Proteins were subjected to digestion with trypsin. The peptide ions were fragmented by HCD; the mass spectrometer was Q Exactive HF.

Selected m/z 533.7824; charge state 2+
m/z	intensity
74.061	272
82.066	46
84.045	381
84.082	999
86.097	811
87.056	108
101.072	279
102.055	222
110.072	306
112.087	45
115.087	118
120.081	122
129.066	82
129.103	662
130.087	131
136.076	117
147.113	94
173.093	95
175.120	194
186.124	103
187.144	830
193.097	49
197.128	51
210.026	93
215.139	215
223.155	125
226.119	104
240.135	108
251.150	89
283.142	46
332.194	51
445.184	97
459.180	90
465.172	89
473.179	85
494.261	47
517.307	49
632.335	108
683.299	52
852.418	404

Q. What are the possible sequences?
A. TLGYDGKGQK (almost certain)

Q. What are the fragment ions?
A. a(1) 74.061; immonium Q-NH3 84.045; immonium K-NH3 84.082; immonium L/I 86.097; immonium Q 101.072; y(1)-H2O 129.103; y(1)-NH3 130.087; immonium Y 136.076; y(1) 147.113; a(2) 187.144; b(2)-H2O 197.128; b(2) 215.139; y(3) 332.194; y(5) 517.307; y(6) 632.335; y(8) 852.418